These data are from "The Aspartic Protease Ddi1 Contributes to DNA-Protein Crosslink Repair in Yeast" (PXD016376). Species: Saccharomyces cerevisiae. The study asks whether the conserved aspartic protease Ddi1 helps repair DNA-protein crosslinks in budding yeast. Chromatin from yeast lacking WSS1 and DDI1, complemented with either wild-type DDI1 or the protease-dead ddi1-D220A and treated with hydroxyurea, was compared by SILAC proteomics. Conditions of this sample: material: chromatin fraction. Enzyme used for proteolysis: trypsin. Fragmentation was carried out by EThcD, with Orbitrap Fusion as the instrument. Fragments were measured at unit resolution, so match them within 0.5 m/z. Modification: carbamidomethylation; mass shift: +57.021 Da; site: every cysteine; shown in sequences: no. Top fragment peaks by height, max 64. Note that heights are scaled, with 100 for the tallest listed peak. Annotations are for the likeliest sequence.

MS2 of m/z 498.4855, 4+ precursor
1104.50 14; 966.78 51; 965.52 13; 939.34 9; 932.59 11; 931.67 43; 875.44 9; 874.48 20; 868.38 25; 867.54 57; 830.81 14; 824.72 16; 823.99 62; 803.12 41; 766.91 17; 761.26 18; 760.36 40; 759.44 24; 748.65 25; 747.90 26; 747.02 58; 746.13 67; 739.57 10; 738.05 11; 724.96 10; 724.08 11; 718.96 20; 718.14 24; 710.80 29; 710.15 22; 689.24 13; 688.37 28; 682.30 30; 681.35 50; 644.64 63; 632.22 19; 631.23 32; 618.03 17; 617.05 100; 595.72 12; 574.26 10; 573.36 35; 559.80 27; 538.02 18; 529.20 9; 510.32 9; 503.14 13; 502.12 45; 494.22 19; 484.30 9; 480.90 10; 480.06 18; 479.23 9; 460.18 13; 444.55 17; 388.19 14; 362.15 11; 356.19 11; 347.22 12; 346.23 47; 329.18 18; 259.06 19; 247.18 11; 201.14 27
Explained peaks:
m/z 510.32: y8^2
m/z 388.19: z3 +EQK
m/z 631.23: z5 +EN
m/z 760.36: z6 +E
m/z 559.80: z9^2 +DDK
m/z 766.91: z13^2
m/z 823.99: z14^2 +N
m/z 329.18: b3 +KIS
m/z 346.23: c3 +KIS
m/z 460.18: c4 +N
m/z 573.36: c5 +I
m/z 688.37: c6 +D
m/z 759.44: c7 +A
m/z 874.48: c8 +D
m/z 1104.50: c10 +DD
m/z 617.05: c11^2 +K
m/z 681.35: c12^2 +E
m/z 746.13: c13^2 +E
m/z 803.12: c14^2 +N
m/z 931.67: c16^2 +EQ
m/z 259.06: z2 or c2
m/z 502.12: z8^2 or z4
m/z 867.54: c15^2 or z15^2
Peptide: KISNIDADDDKEENEQK
Confidence: 99%
Mods: none
Elemental formula: C80H131N23O36
Calculated mass: 1989.9127 Da
Error: +0.1 ppm
Species: Saccharomyces cerevisiae
Order taken from the database: K1-S3, E15-Q16